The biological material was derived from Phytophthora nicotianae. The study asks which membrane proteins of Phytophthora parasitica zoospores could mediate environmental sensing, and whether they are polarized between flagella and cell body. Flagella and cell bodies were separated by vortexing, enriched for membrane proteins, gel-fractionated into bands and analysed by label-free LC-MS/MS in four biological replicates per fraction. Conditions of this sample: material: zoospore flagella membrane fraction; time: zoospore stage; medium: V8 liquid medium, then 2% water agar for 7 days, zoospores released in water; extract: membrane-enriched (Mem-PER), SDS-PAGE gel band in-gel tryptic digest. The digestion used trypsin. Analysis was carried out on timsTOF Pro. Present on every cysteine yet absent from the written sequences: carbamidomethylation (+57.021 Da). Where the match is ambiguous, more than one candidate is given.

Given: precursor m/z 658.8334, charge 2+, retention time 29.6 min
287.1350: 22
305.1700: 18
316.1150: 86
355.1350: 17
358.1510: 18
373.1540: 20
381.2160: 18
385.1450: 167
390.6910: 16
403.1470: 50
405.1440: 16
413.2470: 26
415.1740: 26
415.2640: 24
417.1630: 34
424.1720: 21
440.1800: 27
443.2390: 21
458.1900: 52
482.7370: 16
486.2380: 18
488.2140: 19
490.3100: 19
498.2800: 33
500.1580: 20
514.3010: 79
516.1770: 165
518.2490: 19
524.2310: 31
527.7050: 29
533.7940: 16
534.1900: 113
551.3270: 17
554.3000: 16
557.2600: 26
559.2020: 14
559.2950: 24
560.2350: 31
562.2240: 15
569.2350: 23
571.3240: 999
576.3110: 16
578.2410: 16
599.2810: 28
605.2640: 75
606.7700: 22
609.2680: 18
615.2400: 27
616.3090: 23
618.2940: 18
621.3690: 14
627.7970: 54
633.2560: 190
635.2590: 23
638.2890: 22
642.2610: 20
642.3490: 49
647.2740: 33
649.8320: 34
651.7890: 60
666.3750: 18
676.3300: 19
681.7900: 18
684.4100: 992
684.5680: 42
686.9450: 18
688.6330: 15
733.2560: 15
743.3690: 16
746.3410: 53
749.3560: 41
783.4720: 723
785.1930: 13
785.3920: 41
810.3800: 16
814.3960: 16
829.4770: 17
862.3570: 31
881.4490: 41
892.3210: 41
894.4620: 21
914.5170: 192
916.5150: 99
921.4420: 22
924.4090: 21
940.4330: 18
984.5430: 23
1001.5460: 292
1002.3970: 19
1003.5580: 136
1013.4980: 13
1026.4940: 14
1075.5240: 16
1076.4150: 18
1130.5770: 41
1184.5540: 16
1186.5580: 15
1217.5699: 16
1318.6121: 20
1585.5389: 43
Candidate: DAESMVIGPIER
Confidence: confident, 99%
Mods: none; Molecular formula: C55H93N15O20S; Theoretical neutral mass: 1315.6442 Da; Error: +6.1 ppm; Explained intensity: 65%; Bond coverage: 8 of 11; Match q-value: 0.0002; Species: Phytophthora nicotianae; Order not shown by the fragments: D1-A2, P9-I10, E11-R12
Fragment ions: y2-NH3+ 287.14, b3+ 316.12, b4+ 403.15, y4+ 514.30, b5-H2O+ 516.18, b5+ 534.19, y5-NH3+ 554.30, y5+ 571.32, a6+ 605.26, b6-H2O+ 615.24, b6+ 633.26, prec-H2O++ 649.83, y6+ 684.41, b7+ 746.34, y7+ 783.47, y8+ 914.52, y9+ 1001.55, b10+ 1013.50, y10+ 1130.58